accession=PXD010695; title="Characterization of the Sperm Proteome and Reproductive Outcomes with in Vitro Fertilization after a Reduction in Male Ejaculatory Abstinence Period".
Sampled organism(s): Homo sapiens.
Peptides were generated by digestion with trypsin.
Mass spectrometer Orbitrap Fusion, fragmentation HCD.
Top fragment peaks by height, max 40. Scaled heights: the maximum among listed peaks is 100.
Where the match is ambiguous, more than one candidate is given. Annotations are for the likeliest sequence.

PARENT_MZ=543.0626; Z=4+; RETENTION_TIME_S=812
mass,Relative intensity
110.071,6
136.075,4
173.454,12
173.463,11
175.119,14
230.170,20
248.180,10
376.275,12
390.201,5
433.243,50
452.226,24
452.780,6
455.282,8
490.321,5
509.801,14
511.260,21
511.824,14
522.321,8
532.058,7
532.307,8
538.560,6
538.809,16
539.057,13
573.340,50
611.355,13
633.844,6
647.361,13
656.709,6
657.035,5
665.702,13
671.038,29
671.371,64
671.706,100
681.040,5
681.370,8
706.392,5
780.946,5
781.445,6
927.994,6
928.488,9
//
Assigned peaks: y1 +R 175.119 | y3 +NY 452.226 | b4^2+ 452.780 | b5^2+ +N 509.801 | b9^3+ 573.340 | b10^3+ +N 611.355 | precursor-18^4+ 538.560 | precursor-17^4+ 538.809 | immonium Y 136.075 | cleaved tag 230.170 | precursor-17^4+ isotope 539.057
Top hit: [TMT6plex]-TK[TMT6plex]SENINK[TMT6plex]DNYR
Chance of being right: 0.90
Lower-ranked matches: nothing close
Mods: a TMT 6/10/11-plex tag on the N-terminus, a TMT 6/10/11-plex tag on K2 and a TMT 6/10/11-plex tag on K8
Chemical formula: C85[13C]12H160N23[15N]3O29
Calculated mass: 2168.2158 Da
Precursor error: +2.5 ppm
Intensity explained: 28%
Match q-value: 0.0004
Source protein: Dynein axonemal heavy chain 17 (DNAH17, Q9UFH2)
Location: 82-93
Protein's organism: Homo sapiens
Observed mass: 2168.221 Da